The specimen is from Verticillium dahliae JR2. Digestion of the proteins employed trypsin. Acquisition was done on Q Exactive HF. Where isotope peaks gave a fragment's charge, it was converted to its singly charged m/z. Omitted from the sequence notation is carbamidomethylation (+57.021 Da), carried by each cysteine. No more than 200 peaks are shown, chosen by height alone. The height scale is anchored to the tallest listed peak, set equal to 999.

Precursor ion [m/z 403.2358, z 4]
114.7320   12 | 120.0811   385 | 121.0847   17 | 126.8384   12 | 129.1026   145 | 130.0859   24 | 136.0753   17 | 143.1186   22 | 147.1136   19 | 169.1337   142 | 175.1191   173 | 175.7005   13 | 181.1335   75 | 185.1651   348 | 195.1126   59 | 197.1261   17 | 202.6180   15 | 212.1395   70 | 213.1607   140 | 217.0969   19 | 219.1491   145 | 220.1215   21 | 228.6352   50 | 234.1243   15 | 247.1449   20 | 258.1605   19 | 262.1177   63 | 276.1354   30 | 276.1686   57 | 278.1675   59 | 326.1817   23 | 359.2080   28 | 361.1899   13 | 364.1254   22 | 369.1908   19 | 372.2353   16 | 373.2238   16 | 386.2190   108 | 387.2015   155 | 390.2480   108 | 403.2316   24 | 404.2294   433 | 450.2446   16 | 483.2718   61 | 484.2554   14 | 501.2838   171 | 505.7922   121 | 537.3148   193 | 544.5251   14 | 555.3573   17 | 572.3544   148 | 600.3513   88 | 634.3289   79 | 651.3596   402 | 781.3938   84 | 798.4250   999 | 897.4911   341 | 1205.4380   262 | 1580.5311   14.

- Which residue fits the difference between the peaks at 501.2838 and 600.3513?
  The gap is 99.0675, which matches valine (V), residue mass 99.0684.

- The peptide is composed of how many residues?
  13 amino acid residues.

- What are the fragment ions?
  175.1191,y(1) +R
390.2480,y(3) +SK
537.3148,y(4) +F
651.3596,y(5) +N
326.1817,y(5)²⁺
798.4250,y(6) +F
897.4911,y(7) +V
505.7922,y(8)²⁺ +I
276.1686,b(2) +KF
202.6180,b(3)²⁺ +Q
501.2838,b(4) +P
600.3513,b(5) +V
372.2353,y(3)-H2O
373.2238,y(3)-NH3
634.3289,y(5)-NH3
781.3938,y(6)-NH3
258.1605,b(2)-H2O
386.2190,b(3)-H2O
387.2015,b(3)-NH3
483.2718,b(4)-H2O
484.2554,b(4)-NH3
572.3544,a(5)
185.1651,VI-CO internal
213.1607,VI internal
219.1491,VF-CO internal
234.1243,FN-CO internal
247.1449,VF internal
262.1177,FN internal
276.1354,FQ internal
361.1899,VFN internal
120.0811,F immonium
121.0847,F immonium M+1

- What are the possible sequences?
  KFQPVIVFNFSKR
Confidence: 0.99
Other candidates: none